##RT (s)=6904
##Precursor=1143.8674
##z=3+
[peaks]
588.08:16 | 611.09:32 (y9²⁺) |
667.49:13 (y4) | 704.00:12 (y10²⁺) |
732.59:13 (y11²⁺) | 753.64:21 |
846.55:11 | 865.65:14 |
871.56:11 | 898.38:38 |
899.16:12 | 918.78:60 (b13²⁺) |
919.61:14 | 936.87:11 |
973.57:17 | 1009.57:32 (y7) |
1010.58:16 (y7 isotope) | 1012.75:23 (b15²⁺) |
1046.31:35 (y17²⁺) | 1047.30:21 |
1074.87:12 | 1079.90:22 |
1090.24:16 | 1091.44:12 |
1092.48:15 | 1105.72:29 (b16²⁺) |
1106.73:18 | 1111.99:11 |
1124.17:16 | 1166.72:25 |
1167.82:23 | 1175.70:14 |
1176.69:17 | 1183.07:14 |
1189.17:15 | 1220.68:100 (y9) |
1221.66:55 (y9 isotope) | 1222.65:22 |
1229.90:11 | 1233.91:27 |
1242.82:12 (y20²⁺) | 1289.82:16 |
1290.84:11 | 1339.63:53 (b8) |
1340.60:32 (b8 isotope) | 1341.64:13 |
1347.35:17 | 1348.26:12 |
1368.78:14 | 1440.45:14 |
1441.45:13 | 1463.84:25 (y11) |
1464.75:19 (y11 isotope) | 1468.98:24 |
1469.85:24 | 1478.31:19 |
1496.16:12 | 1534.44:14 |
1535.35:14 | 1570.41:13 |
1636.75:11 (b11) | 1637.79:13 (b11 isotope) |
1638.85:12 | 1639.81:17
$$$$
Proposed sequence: (tmt)-QWEIC(cam)DDYPSLQAMGWPNNEVGSM(ox)K(tmt) (prob. 90%)
Modifications: a TMT 6/10/11-plex tag on the N-terminus, carbamidomethylation on C5, oxidation on M24 and a TMT 6/10/11-plex tag on K25 | Elemental formula: C144[13C]8H227N35[15N]2O47S3 | Mass error: -2.3 ppm | Explained intensity: 44% | Source protein: Beta-crystallin A3 (CRYBA1, P11843) | Position in protein: 138-162 | Species: Bos taurus | Measured neutral mass: 3428.580 Da

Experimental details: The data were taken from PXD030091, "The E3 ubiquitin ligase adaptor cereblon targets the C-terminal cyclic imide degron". Species in the dataset: Homo sapiens and Bos taurus. Experimental condition: material: eye lens; extract: tryptic peptides, high-pH reversed-phase fraction; fraction: 4. Cleaved with trypsin. MS2 spectra: CID, acquired on Orbitrap Fusion Lumos. The fragment scans are low resolution (about ±0.5 m/z).